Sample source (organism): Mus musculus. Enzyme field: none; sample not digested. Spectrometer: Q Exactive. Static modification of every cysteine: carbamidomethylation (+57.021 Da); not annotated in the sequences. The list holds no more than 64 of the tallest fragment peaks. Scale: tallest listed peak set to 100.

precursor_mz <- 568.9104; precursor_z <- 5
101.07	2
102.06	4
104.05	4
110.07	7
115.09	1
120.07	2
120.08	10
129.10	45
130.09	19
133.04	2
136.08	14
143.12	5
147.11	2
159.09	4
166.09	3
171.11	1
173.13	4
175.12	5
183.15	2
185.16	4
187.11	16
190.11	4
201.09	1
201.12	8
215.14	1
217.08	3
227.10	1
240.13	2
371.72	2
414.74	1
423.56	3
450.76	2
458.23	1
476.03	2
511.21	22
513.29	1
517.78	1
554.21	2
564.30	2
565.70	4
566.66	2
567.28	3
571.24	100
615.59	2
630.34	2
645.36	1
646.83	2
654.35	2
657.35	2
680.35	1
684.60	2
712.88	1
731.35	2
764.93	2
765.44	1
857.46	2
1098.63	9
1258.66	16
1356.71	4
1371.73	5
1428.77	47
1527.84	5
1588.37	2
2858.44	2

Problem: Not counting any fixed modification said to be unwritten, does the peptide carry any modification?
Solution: No reportable modification.

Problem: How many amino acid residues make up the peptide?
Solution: It has 24 residues.

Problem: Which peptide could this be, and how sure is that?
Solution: KVDDNKKLGEWVGLCKIDREGKPR
How sure: secure
Could also be: none found

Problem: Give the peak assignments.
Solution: immonium E at 102.06, immonium C(cam) at 133.04, immonium W at 159.09, y1 at 175.12, y6(2+) at 371.72, b7(2+) at 414.74, b4 at 458.23, b10(2+) at 564.30, b11(2+) at 657.35, y7 at 857.46, y9 at 1098.63, y10 at 1258.66, y23(2+) at 1356.71, y11 at 1371.73, y12 at 1428.77, y13 at 1527.84

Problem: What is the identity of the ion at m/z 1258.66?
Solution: mz=1258.66; ion=y10; description=the last 10 residues (CKIDREGKPR), charge 1+

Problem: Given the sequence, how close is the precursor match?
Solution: The m/z calculates to 568.9098, so the error is +1.0 ppm.

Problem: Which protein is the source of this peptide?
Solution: Small ribosomal subunit protein eS12 (Rps12, P63323), residues 78 to 101.